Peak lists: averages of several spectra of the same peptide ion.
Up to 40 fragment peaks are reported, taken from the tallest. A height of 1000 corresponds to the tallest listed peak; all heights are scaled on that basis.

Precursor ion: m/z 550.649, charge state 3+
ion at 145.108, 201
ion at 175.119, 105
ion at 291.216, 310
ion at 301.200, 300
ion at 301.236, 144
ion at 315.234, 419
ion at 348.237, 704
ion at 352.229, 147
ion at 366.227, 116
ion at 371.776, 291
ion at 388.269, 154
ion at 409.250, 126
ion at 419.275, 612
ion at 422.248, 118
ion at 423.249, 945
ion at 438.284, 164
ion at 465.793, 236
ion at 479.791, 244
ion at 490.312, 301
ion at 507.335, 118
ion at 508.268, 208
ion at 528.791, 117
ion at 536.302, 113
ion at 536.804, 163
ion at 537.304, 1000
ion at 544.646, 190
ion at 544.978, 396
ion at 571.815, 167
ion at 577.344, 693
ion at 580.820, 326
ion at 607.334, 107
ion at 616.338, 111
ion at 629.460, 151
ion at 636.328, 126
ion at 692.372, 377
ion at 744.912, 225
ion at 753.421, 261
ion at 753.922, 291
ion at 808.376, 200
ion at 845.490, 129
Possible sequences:
#1 [+144.1021]-QK[+144.1021]WNLDSAAGK[+144.1021] - firm, 99%
Modifications: an iTRAQ 4-plex tag on the N-terminus, an iTRAQ 4-plex tag on K2 and an iTRAQ 4-plex tag on K11
Elemental formula: C65[13C]9H120N19[15N]3O20
Calculated mass: 1648.9262 Da
Order taken from the database: Q1-W3
Fragment annotation:
ion at 145.108, 201 [whole tag]
ion at 175.119, 105 [?]
ion at 291.216, 310 [y1]
ion at 301.200, 300 [?]
ion at 301.236, 144 [?]
ion at 315.234, 419 [?]
ion at 348.237, 704 [y2]
ion at 352.229, 147 [?]
ion at 366.227, 116 [b3(2+)]
ion at 371.776, 291 [?]
ion at 388.269, 154 [?]
ion at 409.250, 126 [?]
ion at 419.275, 612 [y3]
ion at 422.248, 118 [?]
ion at 423.249, 945 [b4(2+)]
ion at 438.284, 164 [?]
ion at 465.793, 236 [?]
ion at 479.791, 244 [b5(2+)]
ion at 490.312, 301 [y4]
ion at 507.335, 118 [?]
ion at 508.268, 208 [?]
ion at 528.791, 117 [b6-NH3(2+)]
ion at 536.302, 113 [?]
ion at 536.804, 163 [?]
ion at 537.304, 1000 [b6(2+)]
ion at 544.646, 190 [parent-H2O(3+)]
ion at 544.978, 396 [parent-NH3(3+)]
ion at 571.815, 167 [b7-H2O(2+)]
ion at 577.344, 693 [y5]
ion at 580.820, 326 [b7(2+)]
ion at 607.334, 107 [b8-H2O(2+)]
ion at 616.338, 111 [b8(2+)]
ion at 629.460, 151 [?]
ion at 636.328, 126 [?]
ion at 692.372, 377 [y6]
ion at 744.912, 225 [?]
ion at 753.421, 261 [?]
ion at 753.922, 291 [?]
ion at 808.376, 200 [?]
ion at 845.490, 129 [b4]

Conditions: Organism(s): Plasmodium falciparum. Fragmentation used: HCD.